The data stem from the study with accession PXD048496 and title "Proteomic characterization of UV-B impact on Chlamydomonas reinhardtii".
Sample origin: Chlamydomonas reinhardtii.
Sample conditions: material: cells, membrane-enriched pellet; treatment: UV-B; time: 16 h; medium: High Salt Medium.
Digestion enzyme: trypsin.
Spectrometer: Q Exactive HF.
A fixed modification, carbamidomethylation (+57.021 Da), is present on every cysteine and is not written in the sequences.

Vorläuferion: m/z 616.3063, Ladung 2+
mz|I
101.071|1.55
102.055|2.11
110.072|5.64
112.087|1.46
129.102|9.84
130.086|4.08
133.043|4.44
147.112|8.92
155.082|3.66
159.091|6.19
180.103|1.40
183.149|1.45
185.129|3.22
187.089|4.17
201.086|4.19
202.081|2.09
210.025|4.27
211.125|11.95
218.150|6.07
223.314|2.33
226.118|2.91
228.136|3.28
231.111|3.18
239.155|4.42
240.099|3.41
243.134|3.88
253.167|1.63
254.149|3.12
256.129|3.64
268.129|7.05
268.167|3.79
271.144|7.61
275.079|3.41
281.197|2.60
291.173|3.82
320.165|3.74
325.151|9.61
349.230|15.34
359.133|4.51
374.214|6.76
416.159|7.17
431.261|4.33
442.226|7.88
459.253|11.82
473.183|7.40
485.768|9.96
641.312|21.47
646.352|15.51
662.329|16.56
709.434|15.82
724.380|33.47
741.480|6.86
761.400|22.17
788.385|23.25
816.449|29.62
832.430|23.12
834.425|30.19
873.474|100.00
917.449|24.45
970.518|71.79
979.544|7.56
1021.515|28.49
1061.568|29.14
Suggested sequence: (+27.99)-GLCGGLNSNIAK
Posterior probability: 90%
Other possibilities: none in contention
Chemical formula: C50H86N16O18S
Explained intensity: 28%
Bonds covered: 6 of 11
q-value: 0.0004
Organism: Chlamydomonas reinhardtii
Neutral mass: 1230.598 Da
Peak annotations: [(873.474, "y9"), (816.449, "y8"), (646.352, "y6"), (129.102, "y1-H2O"), (147.112, "y1"), (473.183, "b5"), (416.159, "b4"), (218.150, "y2"), (359.133, "b3"), (133.043, "C(cam) immonium"), (130.086, "y1-NH3"), (275.079, "internal CGG"), (228.136, "internal GGL")]